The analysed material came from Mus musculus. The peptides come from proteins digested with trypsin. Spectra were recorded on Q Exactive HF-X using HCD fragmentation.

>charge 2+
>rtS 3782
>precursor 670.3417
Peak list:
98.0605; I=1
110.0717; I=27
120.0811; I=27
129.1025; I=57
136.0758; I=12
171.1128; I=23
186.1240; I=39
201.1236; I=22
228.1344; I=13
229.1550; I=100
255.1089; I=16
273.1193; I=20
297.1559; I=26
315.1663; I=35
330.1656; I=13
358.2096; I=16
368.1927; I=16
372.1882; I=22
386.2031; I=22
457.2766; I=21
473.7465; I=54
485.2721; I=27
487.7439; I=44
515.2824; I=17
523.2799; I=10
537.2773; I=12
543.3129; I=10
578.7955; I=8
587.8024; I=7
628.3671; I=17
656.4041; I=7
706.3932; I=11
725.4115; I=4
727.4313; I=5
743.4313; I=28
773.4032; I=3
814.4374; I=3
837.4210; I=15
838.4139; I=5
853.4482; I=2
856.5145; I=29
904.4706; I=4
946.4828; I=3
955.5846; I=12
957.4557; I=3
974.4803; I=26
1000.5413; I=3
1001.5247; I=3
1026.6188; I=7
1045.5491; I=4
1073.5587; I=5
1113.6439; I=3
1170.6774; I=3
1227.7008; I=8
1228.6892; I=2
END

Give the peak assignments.
- 487.74: b8++
- 110.07: imm(H)
- 120.08: imm(F)
- 974.48: b8+
- 837.42: b7+
- 537.28: b9++
- 578.80: b10-H2O++
- 587.80: b10++
- 1073.56: b9+
- 1045.55: a9+
- 773.40: y6+
- 946.48: a8+
- 957.46: b8-NH3+
- 1001.52: y8+

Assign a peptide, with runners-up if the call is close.
[-17.0265]-QINDIRNHVTF
Certainty: high, 98%
Likely interfering peptide: LGGSAVISLEGKPL, charge 2, m/z 670.89; its peaks: b2+ 171.11, b3+ 228.13, y2+ 229.16, b4+ 315.17, b5+ 386.20, b6+ 485.27, y5+ 543.31, y7+ 743.43, y8+ 856.51, y9+ 955.58, y10+ 1026.62, y11+ 1113.64, y12+ 1170.68, y13+ 1227.70